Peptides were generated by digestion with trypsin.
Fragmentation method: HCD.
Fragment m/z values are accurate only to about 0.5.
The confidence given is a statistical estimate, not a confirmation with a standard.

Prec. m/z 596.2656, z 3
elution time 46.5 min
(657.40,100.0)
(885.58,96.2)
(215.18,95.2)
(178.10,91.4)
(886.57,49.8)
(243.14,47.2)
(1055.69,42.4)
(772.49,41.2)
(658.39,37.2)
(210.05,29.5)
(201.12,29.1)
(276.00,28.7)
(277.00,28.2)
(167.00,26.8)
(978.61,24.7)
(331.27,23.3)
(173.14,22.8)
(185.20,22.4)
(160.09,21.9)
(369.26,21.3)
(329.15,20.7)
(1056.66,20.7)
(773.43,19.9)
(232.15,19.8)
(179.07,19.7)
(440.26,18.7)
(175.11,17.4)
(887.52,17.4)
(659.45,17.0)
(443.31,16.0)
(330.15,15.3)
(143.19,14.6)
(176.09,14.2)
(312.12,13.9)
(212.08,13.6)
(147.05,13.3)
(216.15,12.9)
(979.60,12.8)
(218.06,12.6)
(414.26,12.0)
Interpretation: LEAEEC[Carbamidomethyl]GILDGC[Carbamidomethyl]AHGR (near certain, 99%)
Modifications: carbamidomethylation on C6 and carbamidomethylation on C12; Chemical formula: C71H115N23O27S2; Calculated monoisotopic mass: 1785.7774 Da; Bond coverage: 9 of 15; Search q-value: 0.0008; Neutral mass: 1785.775 Da
Assignments:
(657.40,100.0) [y6]
(885.58,96.2) [y8]
(215.18,95.2) [a2]
(178.10,91.4) [?]
(886.57,49.8) [y8 iso1]
(243.14,47.2) [b2]
(1055.69,42.4) [y10]
(772.49,41.2) [y7]
(658.39,37.2) [y6 iso1]
(210.05,29.5) [?]
(201.12,29.1) [?]
(276.00,28.7) [?]
(277.00,28.2) [?]
(167.00,26.8) [?]
(978.61,24.7) [?]
(331.27,23.3) [?]
(173.14,22.8) [?]
(185.20,22.4) [y3++]
(160.09,21.9) [?]
(369.26,21.3) [y3]
(329.15,20.7) [y6++]
(1056.66,20.7) [y10 iso1]
(773.43,19.9) [y7 iso1]
(232.15,19.8) [y2]
(179.07,19.7) [?]
(440.26,18.7) [y4]
(175.11,17.4) [y1]
(887.52,17.4) [?]
(659.45,17.0) [?]
(443.31,16.0) [b4 or y8++]
(330.15,15.3) [?]
(143.19,14.6) [?]
(176.09,14.2) [?]
(312.12,13.9) [?]
(212.08,13.6) [?]
(147.05,13.3) [?]
(216.15,12.9) [?]
(979.60,12.8) [?]
(218.06,12.6) [?]
(414.26,12.0) [?]